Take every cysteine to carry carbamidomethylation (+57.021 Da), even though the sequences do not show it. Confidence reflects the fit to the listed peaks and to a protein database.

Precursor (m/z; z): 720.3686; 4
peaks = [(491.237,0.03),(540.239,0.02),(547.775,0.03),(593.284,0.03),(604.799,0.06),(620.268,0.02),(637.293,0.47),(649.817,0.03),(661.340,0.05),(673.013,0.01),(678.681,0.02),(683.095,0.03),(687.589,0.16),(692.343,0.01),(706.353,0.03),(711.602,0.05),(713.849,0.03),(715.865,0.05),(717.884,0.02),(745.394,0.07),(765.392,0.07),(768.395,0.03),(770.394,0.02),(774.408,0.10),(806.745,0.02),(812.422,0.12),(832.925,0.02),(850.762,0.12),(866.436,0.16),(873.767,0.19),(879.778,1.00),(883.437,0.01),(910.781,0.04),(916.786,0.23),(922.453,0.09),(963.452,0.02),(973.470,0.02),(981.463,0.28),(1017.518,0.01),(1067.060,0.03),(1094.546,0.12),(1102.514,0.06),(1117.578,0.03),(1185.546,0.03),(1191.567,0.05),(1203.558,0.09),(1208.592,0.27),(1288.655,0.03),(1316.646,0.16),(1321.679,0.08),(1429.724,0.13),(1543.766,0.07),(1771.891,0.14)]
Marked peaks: 540.239 [y_4]; 637.293 [y_5]; 765.392 [y_6]; 866.436 [y_7]; 981.463 [y_8]; 491.237 [y_8²⁺]; 1094.546 [y_9]; 547.775 [y_9²⁺]; 1208.592 [y_10]; 604.799 [y_10²⁺]; 1321.679 [y_11]; 661.340 [y_11²⁺]; 717.884 [y_12²⁺]; 768.395 [y_13²⁺]; 832.925 [y_14²⁺]; 1017.518 [y_17²⁺]; 678.681 [y_17³⁺]; 1067.060 [y_18²⁺]; 1117.578 [y_19²⁺]; 745.394 [y_19³⁺]; 774.408 [y_20³⁺]; 812.422 [y_21³⁺]; 850.762 [y_22³⁺]; 879.778 [y_23³⁺]; 922.453 [y_24³⁺]; 620.268 [y_5-NH3]; 963.452 [y_8-H2O]; 1191.567 [y_10-NH3]; 713.849 [b_13-H2O²⁺]; 770.394 [b_14-H2O²⁺]; 715.865 [precursor-H2O⁴⁺]
Suggested sequence: LQSDNSTVNRVETLLNLDTKPYSDR 99%
Monoisotopic mass: 2877.4468 Da
Error: -0.5 ppm
Explained intensity: 69%
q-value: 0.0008
Neutral mass: 2877.445 Da
Cleavage: one end was not made by the enzyme

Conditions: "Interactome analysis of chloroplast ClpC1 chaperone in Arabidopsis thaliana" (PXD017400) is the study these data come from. This sample is of Arabidopsis thaliana origin. Sample details: material: rosette leaf, StrepTactin affinity eluate. Protease used: trypsin. Acquisition was done on Q Exactive.